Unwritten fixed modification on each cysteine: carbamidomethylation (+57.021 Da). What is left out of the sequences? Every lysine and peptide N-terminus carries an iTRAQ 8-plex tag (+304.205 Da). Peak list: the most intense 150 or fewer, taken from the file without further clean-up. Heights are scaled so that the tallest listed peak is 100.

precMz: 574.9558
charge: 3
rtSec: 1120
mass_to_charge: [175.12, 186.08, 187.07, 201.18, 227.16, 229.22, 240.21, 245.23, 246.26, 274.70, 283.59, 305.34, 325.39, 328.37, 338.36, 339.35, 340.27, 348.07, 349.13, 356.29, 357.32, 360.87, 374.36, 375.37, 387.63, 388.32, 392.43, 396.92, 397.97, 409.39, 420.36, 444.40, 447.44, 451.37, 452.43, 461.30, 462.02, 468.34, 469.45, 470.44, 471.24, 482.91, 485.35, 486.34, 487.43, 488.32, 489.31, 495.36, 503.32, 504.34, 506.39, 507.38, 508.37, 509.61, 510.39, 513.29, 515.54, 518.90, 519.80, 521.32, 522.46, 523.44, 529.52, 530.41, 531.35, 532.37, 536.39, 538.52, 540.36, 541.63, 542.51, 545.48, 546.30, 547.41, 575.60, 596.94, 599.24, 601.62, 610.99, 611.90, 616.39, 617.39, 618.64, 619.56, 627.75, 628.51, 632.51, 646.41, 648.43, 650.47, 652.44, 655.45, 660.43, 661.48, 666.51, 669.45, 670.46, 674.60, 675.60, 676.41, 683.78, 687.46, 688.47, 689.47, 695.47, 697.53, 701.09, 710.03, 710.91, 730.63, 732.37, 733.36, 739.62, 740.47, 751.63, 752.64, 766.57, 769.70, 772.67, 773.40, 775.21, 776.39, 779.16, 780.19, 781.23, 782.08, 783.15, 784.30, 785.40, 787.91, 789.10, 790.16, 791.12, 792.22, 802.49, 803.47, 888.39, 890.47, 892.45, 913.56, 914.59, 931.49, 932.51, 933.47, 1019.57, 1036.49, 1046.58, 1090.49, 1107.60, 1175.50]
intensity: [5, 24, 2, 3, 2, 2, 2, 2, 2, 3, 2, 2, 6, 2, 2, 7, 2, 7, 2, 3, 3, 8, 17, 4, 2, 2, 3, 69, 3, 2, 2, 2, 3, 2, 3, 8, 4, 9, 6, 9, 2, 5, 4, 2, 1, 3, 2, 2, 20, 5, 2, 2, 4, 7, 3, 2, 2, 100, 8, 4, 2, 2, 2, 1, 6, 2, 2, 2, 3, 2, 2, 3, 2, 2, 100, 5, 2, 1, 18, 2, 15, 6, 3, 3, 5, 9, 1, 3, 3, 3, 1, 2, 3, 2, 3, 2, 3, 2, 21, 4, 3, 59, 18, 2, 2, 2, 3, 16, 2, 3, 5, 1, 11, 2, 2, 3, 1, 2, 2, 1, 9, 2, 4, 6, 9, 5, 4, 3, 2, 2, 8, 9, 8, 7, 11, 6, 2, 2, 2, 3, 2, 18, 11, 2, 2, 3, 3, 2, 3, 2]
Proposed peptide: SREDEDALEQAR (confidence 0.99)
Mods: only the fixed ones | Molecular formula: C62[13C]7H115N22[15N]O28 | Calculated monoisotopic mass: 1721.8487 Da | Explained intensity: 48% | Cleavages seen: 9 of 11 | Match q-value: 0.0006 | Source protein: Bromodomain containing 4 (Brd4, D3ZGX8) | Location: 1518-1529 | Observed mass: 1721.846 Da | Stretches of unproven order: S1-E3
Marked peaks: y1 = 175.12, y2-NH3 = 229.22, y3-H2O = 356.29, y3 = 374.36, y3 isotope = 375.37, b4^2+ = 396.92, b5^2+ = 461.30, y4-H2O = 485.35, y4 = 503.32, y4 isotope = 504.34, b6^2+ = 518.90, b2-NH3 = 531.35, b2-NH3 isotope = 532.37, b8^2+ = 610.99, y5 = 616.39, y5 isotope = 617.39, b3-NH3 = 660.43, b9^2+ = 675.60, y6 = 687.46, y6 isotope = 688.47, b10^2+ = 739.62, b11^2+ = 775.21, y7 = 802.49, y7 isotope = 803.47, y8 = 931.49, y8 isotope = 932.51, b6 = 1036.49, y9 = 1046.58, b7 = 1107.60

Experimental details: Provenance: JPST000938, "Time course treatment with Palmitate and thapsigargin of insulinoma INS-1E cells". The sample analysed here came from Rattus rattus. The sample: material: INS-1E insulinoma cells; strain: INS-1E. Proteolysis: trypsin. The instrument was LTQ Orbitrap Velos, and the fragmentation method was CID. Fragment m/z values are accurate only to about 0.5.